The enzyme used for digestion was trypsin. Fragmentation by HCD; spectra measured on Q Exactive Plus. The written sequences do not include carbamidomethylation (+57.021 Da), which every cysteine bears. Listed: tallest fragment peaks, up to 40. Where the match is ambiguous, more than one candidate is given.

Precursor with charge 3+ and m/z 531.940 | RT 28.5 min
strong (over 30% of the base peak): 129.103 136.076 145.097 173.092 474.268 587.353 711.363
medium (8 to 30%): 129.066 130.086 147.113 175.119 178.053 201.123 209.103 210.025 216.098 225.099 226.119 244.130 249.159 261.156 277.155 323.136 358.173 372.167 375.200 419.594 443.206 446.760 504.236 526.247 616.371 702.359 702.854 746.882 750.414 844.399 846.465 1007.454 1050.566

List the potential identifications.
TAFSHATQYLVNNK
P(correct): 99%
Close rivals: none

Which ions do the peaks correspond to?
147.113 [y1] | 261.156 [y2] | 375.200 [y3] | 474.268 [y4] | 587.353 [y5] | 750.414 [y6] | 1050.566 [y9] | 711.363 [y12^2] | 746.882 [y13^2] | 173.092 [b2] | 844.399 [b8] | 1007.454 [b9] | 504.236 [b9^2] | 129.103 [y1-H2O] | 130.086 [y1-NH3] | 244.130 [y2-NH3] | 358.173 [y3-NH3] | 702.359 [y12-H2O^2] | 702.854 [y12-NH3^2] | 526.247 [b5-H2O] | 145.097 [a2] | 209.103 [internal HA] | 225.099 [internal SH] | 249.159 [internal YL-CO] | 277.155 [internal YL] | 372.167 [internal FSH] | 443.206 [internal AFSH] | 136.076 [immonium Y]

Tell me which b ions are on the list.
b2, b8 and b9.

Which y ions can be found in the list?
y1, y2, y3, y4, y5, y6, y9, y12 and y13.

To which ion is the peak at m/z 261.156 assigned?
The identity of the m/z 261.156 peak is y2: the last 2 residues (NK), charge 1+.